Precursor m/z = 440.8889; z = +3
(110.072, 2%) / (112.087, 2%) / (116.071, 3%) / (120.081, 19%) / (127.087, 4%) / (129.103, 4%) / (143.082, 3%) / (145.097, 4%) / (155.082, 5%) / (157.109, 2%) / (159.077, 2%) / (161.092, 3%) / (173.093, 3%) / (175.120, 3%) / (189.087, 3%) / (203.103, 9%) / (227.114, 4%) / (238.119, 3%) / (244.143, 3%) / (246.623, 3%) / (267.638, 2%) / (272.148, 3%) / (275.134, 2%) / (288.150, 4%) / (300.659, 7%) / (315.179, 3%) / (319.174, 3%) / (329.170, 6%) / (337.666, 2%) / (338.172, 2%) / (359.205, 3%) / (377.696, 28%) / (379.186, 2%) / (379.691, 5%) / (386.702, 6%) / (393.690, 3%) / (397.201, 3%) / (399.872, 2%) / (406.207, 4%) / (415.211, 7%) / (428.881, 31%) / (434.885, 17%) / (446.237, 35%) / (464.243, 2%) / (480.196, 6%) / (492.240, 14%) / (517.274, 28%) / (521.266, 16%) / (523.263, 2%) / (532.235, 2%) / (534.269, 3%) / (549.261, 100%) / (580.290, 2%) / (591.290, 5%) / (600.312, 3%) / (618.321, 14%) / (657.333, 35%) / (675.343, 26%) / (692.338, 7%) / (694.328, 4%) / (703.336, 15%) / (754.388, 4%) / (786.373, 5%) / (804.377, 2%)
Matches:
#1 RMFGGPGTASRPS, 0.99
Modifications: none
Molecular formula: C55H89N19O17S
Precursor error: +3.3 ppm
Share of listed intensity explained: 80%
Bonds covered: 9 of 12
Protein match: Vimentin (VIM, P08670)
Residues: 13-25
Taxon: Homo sapiens
Order not shown by the fragments: R1-M2, F3-G4, P12-S13
Peaks accounted for: {"112.087": "R-NH3 immonium", "120.081": "F immonium", "127.087": "int(GP-CO)", "145.097": "int(TA-CO)", "155.082": "int(GP)", "159.077": "int(GT)", "173.093": "int(TA)", "203.103": "y2", "244.143": "int(SR)", "246.623": "b4(2+)", "275.134": "b5(2+)", "288.150": "b2", "300.659": "y6-H2O(2+)", "315.179": "int(ASR)", "329.170": "y7-H2O(2+)", "338.172": "y7(2+)", "359.205": "y3", "377.696": "y8-H2O(2+)", "386.702": "y8(2+)", "393.690": "b8-H2O(2+)", "406.207": "y9-H2O(2+)", "415.211": "y9(2+)", "434.885": "precursor-H2O(3+)", "446.237": "y4", "464.243": "a4", "492.240": "b4", "517.274": "y5", "521.266": "a5", "532.235": "b5-NH3", "549.261": "b5", "600.312": "y6-H2O", "618.321": "y6", "657.333": "y7-H2O", "675.343": "y7", "703.336": "b7", "754.388": "y8-H2O", "786.373": "b8-H2O", "804.377": "b8"}

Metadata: The sample originates from Homo sapiens. Sample conditions: strain: HUVEC; material: endothelial cell lysate immunoprecipitate; treatment: VEGF; time: 30 min; extract: control IP (mouse IgG); method: nanoLC-MS/MS Q Exactive, label-free DDA. Fragmentation method: HCD.